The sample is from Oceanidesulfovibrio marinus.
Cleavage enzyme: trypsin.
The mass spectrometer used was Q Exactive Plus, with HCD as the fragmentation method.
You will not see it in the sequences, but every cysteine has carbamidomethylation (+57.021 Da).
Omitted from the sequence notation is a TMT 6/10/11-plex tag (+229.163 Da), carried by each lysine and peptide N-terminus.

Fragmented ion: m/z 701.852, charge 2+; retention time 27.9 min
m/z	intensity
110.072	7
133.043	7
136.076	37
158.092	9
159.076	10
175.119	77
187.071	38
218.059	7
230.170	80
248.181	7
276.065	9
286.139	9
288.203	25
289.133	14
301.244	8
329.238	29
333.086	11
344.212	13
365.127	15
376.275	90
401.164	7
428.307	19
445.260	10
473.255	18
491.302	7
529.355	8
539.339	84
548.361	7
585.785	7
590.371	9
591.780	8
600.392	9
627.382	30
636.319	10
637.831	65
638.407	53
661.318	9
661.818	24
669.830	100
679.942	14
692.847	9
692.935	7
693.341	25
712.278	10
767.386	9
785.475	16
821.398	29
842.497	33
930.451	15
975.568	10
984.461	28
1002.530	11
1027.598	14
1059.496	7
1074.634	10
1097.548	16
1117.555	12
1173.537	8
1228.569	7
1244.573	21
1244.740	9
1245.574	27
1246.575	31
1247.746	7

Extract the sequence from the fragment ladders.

The precursor, m/z 701.852 with charge state 2+, has neutral mass 1401.689 Da.

y series, reading in from the C-terminus, initial value water plus a proton (19.018):
y1 175.119: +156.101 = R
y 767.386: +592.267 = a gap of unknown composition
y 930.451: +163.065 = Y
y 1059.496: +129.045 = E
Delta mass, final y ion to intact peptide (MH+): 343.20 = N with the terminal +229.16

In the b series, reading runs from the N-terminus and begins at a proton (1.007):
b1 344.212: +343.205 = N with the terminal +229.16
b2 473.255: +129.043 = E
b3 636.319: +163.064 = Y
b4 693.341: +57.022 = G
b5 821.398: +128.057 = Q
b6 984.461: +163.063 = Y
b7 1097.548: +113.087 = L/I
Step from the last b ion to MH+ less water: 287.14 = a mass that would fit M + R, or T + W

Given the precursor mass, the b ion at 1097.548 and the y ion at 175.119 break bonds that are 131.04 apart: M

The matched peptide reads NEYGQYLMR and has a calculated mass of 1401.691 Da. Caveat: nothing in these steps tells L from I.

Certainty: 99%
Ion assignments: 175.12 [y1] | 767.39 [y6] | 930.45 [y7] | 1059.50 [y8] | 344.21 [b1] | 473.26 [b2] | 636.32 [b3] | 693.34 [b4] | 821.40 [b5] | 984.46 [b6] | 1097.55 [b7] | 158.09 [y1-NH3] | 289.13 [y2-NH3] | 445.26 [a2] | 692.85 [prec-H2O^2] | 136.08 [imm Y] | 230.17 [tag ion]